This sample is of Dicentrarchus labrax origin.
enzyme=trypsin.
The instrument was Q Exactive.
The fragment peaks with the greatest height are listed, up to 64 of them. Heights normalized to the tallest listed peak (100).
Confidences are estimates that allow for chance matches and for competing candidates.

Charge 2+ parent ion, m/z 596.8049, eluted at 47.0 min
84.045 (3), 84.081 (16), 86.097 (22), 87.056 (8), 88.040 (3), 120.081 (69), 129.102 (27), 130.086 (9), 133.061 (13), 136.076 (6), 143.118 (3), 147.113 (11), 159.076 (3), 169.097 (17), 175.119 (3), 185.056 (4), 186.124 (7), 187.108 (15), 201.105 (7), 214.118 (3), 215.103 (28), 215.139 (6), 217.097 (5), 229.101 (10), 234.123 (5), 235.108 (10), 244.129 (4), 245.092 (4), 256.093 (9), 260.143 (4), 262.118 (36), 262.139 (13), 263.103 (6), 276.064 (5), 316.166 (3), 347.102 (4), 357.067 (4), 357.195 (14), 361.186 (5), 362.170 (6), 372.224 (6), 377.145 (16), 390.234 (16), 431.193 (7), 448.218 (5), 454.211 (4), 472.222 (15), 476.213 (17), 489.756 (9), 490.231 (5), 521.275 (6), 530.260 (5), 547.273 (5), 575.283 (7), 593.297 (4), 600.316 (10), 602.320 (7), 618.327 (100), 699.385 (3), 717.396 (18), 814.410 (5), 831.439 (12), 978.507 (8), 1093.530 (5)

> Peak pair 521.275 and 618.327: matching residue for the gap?
They sit 97.052 apart, and that matches proline (P) (residue mass 97.053).

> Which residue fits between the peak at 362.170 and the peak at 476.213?
The residue mass of asparagine (N) is 114.043, which matches the gap of 114.043.

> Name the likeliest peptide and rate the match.
- VDFNVPMKDK	99%

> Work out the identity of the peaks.
y5 at 618.327; imm. F at 120.081; int(FN) at 262.118; b2 at 215.103; y1-18 at 129.102; y6 at 717.396; b4 at 476.213; y3 at 390.234; int(DFN) at 377.145; imm. K-17 at 84.081; a2 at 187.108; int(PMKD) at 472.222; int(PMK) at 357.195; y2 at 262.139; y7 at 831.439; y1 at 147.113; int(PM) at 229.101; int(DF-28) at 235.108; y5-18 at 600.316; y1-17 at 130.086; y8(2+) at 489.756; y8 at 978.507; imm. N at 87.056; int(PM-28) at 201.105; b5 at 575.283; int(NV-28) at 186.124; int(DF) at 263.103; y4 at 521.275; b3 at 362.170; y3-18 at 372.224; y9(2+) at 547.273; int(FNV) at 361.186; y7-17 at 814.410; int(FN-28) at 234.123; y9 at 1093.530; a4 at 448.218; y2-18 at 244.129; int(MK) at 260.143; imm. D at 88.040; int(NV) at 214.118; y6-18 at 699.385